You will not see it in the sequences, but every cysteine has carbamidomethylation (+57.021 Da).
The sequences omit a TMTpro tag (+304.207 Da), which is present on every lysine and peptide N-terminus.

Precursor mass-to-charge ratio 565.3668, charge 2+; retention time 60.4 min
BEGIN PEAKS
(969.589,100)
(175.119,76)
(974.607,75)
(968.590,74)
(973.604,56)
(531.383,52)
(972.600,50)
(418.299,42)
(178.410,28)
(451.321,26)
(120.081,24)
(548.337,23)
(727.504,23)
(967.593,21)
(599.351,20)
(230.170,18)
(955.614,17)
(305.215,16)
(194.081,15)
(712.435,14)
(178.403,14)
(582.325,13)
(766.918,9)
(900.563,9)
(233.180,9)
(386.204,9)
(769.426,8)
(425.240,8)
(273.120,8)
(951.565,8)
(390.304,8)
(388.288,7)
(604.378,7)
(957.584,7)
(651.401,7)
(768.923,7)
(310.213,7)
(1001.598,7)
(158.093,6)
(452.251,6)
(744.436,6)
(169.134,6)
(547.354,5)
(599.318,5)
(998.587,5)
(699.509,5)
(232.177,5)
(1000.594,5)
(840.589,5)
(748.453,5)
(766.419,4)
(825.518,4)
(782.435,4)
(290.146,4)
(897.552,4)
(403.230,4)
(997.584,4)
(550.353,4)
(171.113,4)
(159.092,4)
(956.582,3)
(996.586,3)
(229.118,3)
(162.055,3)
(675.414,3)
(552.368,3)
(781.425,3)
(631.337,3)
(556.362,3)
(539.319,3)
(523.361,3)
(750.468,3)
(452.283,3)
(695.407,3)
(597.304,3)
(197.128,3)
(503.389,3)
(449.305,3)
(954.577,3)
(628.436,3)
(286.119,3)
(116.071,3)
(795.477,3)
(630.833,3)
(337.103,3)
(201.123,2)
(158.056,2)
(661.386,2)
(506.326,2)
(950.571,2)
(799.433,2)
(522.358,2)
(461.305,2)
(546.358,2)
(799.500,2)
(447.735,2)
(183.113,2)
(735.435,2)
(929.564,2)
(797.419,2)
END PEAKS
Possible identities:
  LIPVLDR (prob. 60%)
  LLPVLDR (prob. 35%)
I/L variants: identical fragment masses.
Ion assignments (best match): 175.119 (y1), 290.146 (y2), 403.230 (y3), 599.351 (y5), 712.435 (y6), 418.299 (b1), 531.383 (b2), 628.436 (b3), 727.504 (b4), 840.589 (b5), 955.614 (b6), 158.093 (y1-NH3), 273.120 (y2-NH3), 386.204 (y3-NH3), 582.325 (y5-NH3), 695.407 (y6-NH3), 390.304 (a1), 503.389 (a2), 699.509 (a4), 556.362 (parent-H2O++), 310.213 (IPV internal), 425.240 (PVLD internal), 305.215 (cleaved tag)

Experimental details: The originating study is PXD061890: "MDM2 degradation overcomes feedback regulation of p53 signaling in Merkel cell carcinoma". The sample under study is from Homo sapiens. Digestion of the proteins employed trypsin. Instrument = Orbitrap Fusion Lumos; fragmentation = HCD.